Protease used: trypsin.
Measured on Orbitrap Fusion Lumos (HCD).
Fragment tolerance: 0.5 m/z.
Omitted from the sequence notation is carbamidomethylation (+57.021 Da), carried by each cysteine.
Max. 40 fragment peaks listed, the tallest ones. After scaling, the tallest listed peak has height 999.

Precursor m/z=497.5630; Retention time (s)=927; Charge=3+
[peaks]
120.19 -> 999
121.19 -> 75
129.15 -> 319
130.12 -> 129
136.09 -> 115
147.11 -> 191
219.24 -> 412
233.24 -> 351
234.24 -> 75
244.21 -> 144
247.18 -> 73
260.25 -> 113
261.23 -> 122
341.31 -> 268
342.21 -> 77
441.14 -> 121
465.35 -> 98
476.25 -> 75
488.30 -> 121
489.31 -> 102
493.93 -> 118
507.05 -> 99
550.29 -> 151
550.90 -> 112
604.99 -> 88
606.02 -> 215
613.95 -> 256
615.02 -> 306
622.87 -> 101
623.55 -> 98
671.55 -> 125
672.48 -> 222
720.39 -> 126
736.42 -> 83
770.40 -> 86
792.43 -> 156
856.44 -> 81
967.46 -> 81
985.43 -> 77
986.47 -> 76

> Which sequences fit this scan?
FVEEGHSNSDEIK
Confidence: very strong

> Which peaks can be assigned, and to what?
y1 at 147.11; y2 at 260.25; y7 at 792.43; y8++ at 465.35; y9++ at 493.93; y11++ at 622.87; y12++ at 672.48; b2 at 247.18; y1-H2O at 129.15; y11-H2O++ at 613.95; b6-H2O++ at 341.31; a2 at 219.24; Imm-F at 120.19

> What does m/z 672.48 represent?
m/z 672.48 is assigned as y12++, that is, the last 12 residues (VEEGHSNSDEIK), charge 2+.

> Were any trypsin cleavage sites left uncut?
It has none.

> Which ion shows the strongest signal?
Ion Imm-F is the peak at m/z 120.19: the immonium ion of phenylalanine.

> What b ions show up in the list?
b2.